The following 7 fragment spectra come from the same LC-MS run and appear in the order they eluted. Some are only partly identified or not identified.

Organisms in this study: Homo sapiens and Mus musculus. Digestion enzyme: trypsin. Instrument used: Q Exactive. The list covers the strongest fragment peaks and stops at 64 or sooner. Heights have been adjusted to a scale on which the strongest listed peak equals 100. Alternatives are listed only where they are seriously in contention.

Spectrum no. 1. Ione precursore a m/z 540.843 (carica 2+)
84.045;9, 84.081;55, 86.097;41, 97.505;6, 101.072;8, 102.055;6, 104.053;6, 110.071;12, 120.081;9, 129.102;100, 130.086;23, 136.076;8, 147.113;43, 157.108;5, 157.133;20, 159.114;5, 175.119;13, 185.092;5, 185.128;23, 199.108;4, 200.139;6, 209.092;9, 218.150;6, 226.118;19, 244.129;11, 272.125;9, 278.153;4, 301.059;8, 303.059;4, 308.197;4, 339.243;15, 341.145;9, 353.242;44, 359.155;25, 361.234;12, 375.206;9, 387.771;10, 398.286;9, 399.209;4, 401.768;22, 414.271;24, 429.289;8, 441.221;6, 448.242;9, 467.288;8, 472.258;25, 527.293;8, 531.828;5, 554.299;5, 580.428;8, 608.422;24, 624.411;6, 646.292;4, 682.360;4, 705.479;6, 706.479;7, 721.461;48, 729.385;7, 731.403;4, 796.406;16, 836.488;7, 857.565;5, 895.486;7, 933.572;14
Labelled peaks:
- y1 +K, 147.113
- y2 +M, 278.153
- y3 +P, 375.206
- y4 +P, 472.258
- b3 +KIR, 398.286
- b5 +PL, 608.422
- b6 +P, 705.479
- b6^2+, 353.242
- b7^2+ +P, 401.768
- b8 +M, 933.572
- b8^2+, 467.288
- y1-18, 129.102
- y1-17, 130.086
- a5, 580.428
- prec-17^2+, 531.828
- PLP internal, 308.197
- immonium K-17, 84.081
- immonium L/I, 86.097
- immonium M, 104.053
- b6 13C, 706.479
Proposed peptides:
- KIRPLPPMK selected as M+1 (near certain)

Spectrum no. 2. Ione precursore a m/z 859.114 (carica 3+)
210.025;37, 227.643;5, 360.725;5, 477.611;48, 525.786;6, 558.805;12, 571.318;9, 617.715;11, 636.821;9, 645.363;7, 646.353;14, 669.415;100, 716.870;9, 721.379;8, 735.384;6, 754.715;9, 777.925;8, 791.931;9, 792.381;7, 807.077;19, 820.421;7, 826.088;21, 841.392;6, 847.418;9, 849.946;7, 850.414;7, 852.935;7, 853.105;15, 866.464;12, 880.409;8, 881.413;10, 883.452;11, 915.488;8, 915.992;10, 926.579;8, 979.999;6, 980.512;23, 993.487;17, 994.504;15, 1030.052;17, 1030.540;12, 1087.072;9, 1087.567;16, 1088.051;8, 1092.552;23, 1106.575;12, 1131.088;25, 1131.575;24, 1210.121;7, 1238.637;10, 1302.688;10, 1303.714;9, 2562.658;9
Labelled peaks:
- y8, 880.409
- y9 +I, 993.487
- y10 +I, 1106.575
- y12 +PV, 1302.688
- b8, 883.452
- b11^2+ +KTC[+57.0215], 636.821
- prec-17^3+, 853.105
- y8 13C, 881.413
Proposed peptides:
- VVADRVQDKTC[+57.0215]PVIISSTAHYSK selected as M+1 (toss-up)

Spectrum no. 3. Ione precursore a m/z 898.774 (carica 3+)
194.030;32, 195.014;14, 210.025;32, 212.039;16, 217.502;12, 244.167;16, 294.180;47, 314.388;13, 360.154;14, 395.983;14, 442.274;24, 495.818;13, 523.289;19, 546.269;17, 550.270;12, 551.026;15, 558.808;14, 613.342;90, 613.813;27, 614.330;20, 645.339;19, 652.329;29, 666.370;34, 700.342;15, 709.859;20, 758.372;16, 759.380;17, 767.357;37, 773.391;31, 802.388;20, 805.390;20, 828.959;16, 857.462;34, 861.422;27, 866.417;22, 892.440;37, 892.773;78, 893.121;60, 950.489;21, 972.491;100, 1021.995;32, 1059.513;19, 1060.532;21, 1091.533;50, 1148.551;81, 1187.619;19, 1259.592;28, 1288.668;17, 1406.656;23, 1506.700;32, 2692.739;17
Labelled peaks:
- y2 +FK, 294.180
- y4 +TQ, 523.289
- y5 +E, 652.329
- y6 +D, 767.357
- y7 +V, 866.417
- y9 +PQ, 1091.533
- y9^2+, 546.269
- y10 +G, 1148.551
- y13 +TEQ, 1506.700
- y15^2+ +SK, 861.422
- b4, 442.274
- b6 +GN, 613.342
- b8 +PF, 857.462
- b9 +D, 972.491
- b10 +S, 1059.513
- b11 +K, 1187.619
- b12 +T, 1288.668
- b14^2+ +EQ, 773.391
- y11-17, 1259.592
- b13-18^2+, 700.342
- prec-18^3+, 892.440
- prec-17^3+, 892.773
- PFD internal, 360.154
Proposed peptides:
- SRVVGNPFDSKTEQGPQVDETQFK selected as M+1 (likely)
- SRVVGNPFDSKTEQ[+0.9840]GPQVDETQFK (long shot)
The extra dalton could be deamidation or an isotope peak.

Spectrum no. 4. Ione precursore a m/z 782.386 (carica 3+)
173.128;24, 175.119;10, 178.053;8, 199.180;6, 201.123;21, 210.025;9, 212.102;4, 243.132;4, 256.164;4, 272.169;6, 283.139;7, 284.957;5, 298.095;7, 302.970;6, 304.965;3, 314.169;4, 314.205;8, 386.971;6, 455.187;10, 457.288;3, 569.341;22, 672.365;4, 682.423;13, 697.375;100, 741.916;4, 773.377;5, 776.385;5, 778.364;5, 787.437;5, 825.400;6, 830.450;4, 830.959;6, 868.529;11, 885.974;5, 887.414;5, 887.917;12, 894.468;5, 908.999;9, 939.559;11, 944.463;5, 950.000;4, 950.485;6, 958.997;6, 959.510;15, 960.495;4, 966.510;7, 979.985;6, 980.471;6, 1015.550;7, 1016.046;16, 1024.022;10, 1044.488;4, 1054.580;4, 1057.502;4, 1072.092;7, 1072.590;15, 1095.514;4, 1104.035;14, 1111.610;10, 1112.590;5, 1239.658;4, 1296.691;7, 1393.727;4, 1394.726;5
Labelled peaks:
- y1 +R, 175.119
- y14^2+, 908.999
- y15^2+ +D, 966.510
- y16^2+ +D, 1024.022
- y17^2+ +C[+57.0215], 1104.035
- b2 +HC[+57.0215], 298.095
- y17-17^2+, 1095.514
Proposed peptides:
- HC[+57.0215]DDSFTPQEKLWQQLRR selected as M+1 (likely)

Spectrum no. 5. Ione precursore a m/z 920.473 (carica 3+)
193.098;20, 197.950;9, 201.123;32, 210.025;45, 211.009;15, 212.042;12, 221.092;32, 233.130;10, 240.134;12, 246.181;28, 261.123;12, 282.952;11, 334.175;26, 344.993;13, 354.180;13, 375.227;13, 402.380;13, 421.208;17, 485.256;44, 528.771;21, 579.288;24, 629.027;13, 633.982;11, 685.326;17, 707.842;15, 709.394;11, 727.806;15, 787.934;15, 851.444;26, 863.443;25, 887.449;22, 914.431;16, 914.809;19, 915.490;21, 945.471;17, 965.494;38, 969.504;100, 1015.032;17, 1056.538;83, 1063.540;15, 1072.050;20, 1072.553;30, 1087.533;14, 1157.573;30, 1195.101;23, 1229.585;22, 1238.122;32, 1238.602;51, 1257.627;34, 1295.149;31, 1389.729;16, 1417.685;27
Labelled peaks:
- y2 +VK, 246.181
- y3 +E, 375.227
- y8, 945.471
- y10 +PD, 1157.573
- y10^2+, 579.288
- y12 +PY, 1417.685
- y14^2+ +RK, 851.444
- y16^2+ +ID, 965.494
- y17^2+ +V, 1015.032
- y18^2+ +N[+0.9840], 1072.553
- y20^2+ +NM, 1195.101
- y21^2+ +S, 1238.602
- y22^2+ +L, 1295.149
- y23^3+ +A, 887.449
- b22^2+, 1257.627
- y18-18^2+, 1063.540
- y21-18^2+, 1229.585
- prec-17^3+, 914.809
Proposed peptides:
- VALSNMN[+0.9840]VIDRKPYPDDENLVEVK (toss-up)
- VALSN[+0.9840]MNVIDRKPYPDDENLVEVK (toss-up)
Localization is not certain.

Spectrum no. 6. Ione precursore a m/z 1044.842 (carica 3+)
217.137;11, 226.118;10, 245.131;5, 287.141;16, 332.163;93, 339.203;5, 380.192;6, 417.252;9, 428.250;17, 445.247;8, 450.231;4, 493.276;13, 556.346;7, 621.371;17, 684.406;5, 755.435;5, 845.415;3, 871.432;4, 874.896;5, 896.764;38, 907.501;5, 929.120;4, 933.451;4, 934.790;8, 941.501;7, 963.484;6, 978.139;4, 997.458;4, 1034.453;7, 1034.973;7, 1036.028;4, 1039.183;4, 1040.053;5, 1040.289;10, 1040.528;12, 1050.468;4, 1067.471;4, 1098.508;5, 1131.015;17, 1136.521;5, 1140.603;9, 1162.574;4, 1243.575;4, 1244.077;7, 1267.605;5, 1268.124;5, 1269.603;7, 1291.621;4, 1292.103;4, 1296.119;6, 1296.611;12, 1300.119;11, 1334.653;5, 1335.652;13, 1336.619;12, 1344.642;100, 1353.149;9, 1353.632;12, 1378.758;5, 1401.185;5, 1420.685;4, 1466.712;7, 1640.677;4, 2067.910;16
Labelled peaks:
- y4, 428.250
- y5 +K, 556.346
- y6 +Q, 684.406
- y7 +A, 755.435
- y9 +GE, 941.501
- y11 +AQ, 1140.603
- y12 +E[+21.9819], 1291.621
- y13 +E, 1420.685
- y18, 2067.910
- y18^2+, 1034.453
- y19^2+ +K, 1098.508
- y22^2+ +PQL, 1267.605
- y23^2+ +G, 1296.119
- y24^2+ +P, 1344.642
- y25^2+ +I, 1401.185
- y26^2+ +M, 1466.712
- y26^3+, 978.139
- b3 +TVM, 332.163
- b4 +I, 445.247
- b24^2+, 1353.149
- y24-18^2+, 1335.652
- a4, 417.252
- prec-17^3+, 1039.183
- MI-28 internal, 217.137
- PQ internal, 226.118
- MI internal, 245.131
- PQL internal, 339.203
- PGPQ internal, 380.192
- PGPQL internal, 493.276
- PGPQLK internal, 621.371
- y23^2+ 13C, 1296.611
Proposed peptides:
- TVMIPGPQLKPEEEYEEAQGEAQKPQLA + a sodium ion in place of a proton (+21.982 Da) (site open) (very likely)

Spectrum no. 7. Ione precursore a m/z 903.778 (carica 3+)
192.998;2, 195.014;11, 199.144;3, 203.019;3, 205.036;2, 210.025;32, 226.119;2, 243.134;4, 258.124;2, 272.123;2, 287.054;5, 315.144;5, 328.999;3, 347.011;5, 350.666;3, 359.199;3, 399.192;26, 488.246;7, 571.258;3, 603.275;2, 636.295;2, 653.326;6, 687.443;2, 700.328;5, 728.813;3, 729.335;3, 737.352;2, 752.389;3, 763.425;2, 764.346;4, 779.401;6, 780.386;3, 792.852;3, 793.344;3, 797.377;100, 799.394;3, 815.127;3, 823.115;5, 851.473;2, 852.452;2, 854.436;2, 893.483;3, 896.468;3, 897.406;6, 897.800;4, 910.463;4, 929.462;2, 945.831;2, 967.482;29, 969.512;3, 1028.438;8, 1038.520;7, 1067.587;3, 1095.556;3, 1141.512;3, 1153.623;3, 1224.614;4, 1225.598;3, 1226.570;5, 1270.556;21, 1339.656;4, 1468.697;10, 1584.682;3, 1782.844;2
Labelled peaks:
- y3 +SPR, 359.199
- y4 +E, 488.246
- y5 +D, 603.275
- y6 +P, 700.328
- y6^2+, 350.666
- y7 +P, 797.377
- y7^2+, 399.192
- y8 +I, 910.463
- y9 +G, 967.482
- y10 +A, 1038.520
- b2 +VV, 199.144
- b12, 1226.570
- b13 +L, 1339.656
- b14 +E, 1468.697
- PGA internal, 226.119
- IE internal, 243.134
- AAE internal, 272.123
Proposed peptides:
- VVPGAAENIEDMLEW[+15.9949]AGIPPDESPR selected as M+1 (likely)
- VVPGAAENIEDM[+15.9949]LEWAGIPPDESPR selected as M+1 (long shot)
Localization is not certain.